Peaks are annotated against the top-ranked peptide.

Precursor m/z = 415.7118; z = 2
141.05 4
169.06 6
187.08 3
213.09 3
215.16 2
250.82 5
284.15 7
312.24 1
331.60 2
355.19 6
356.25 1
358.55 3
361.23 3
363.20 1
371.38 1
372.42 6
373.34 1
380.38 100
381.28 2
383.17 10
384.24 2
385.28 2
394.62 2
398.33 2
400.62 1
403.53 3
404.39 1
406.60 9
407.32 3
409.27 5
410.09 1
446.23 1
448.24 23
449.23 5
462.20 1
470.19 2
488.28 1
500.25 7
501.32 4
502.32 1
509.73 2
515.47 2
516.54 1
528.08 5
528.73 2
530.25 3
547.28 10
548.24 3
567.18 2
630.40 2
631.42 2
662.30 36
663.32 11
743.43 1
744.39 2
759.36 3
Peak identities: 380.38 = y6²⁺, 662.30 = y5, 448.24 = y3, 663.32 = y5 isotope, 547.28 = y4, 383.17 = b4, 406.60 = parent-H2O²⁺, 284.15 = b3, 169.06 = b2, 355.19 = a4, 449.23 = y3 isotope, 141.05 = a2, 530.25 = y4-NH3, 361.23 = y2, 759.36 = y6, 548.24 = y4 isotope, 470.19 = b5, 384.24 = b4 isotope
Plausible peptides:
#1 APDVSWR	confident
Modified residues: none; Precursor error: +1.0 ppm; Cleavages seen: 5 of 6; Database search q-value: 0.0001; Neutral mass: 829.409 Da; Stretches of unproven order: W6-R7

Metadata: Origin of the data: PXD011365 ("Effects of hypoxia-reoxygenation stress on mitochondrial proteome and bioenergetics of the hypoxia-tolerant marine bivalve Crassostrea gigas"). The sample was prepared from Magallana gigas. Conditions of this sample: material: gill mitochondria; extract: phosphoprotein-enriched mitochondrial proteins. The proteins were cleaved with trypsin. Fragment tolerance: 0.5 m/z.